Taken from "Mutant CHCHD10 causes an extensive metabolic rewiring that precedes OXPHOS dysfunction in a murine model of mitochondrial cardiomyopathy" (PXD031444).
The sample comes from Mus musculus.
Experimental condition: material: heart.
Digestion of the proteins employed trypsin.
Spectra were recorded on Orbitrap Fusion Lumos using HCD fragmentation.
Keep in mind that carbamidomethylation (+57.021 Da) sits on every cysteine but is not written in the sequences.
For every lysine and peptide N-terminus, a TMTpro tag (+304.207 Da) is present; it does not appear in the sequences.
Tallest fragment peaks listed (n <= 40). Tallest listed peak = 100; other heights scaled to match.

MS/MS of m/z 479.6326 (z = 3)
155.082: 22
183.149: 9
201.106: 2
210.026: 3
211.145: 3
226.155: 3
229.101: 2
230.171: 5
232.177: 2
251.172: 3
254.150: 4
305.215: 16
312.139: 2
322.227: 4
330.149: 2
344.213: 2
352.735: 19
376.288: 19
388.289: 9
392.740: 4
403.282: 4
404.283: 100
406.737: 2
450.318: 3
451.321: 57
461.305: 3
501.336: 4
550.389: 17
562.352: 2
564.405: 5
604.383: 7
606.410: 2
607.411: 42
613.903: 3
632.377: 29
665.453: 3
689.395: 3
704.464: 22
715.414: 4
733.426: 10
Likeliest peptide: VPMTPGVK (confidence 99%)
PTMs: only the fixed ones
Elemental formula: C53[13C]14H115N11[15N]4O16S
Mass error: +2.9 ppm
Explained intensity: 84%
Bond coverage: 7 of 7
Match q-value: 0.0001
Taxon: Mus musculus
Neutral mass: 1435.876 Da
Stretches of unproven order: none
Peak identities:
mz,ion
404.283,b1
451.321,y1
607.411,y3
632.377,b3
155.082,int PG
704.464,y4
352.735,y4++
376.288,a1
550.389,y2
305.215,intact tag
733.426,b4
604.383,a3
254.150,int PGV
715.414,b4-H2O
501.336,b2
330.149,int PMT
229.101,int PM
312.139,int PMT-H2O
201.106,int PM-CO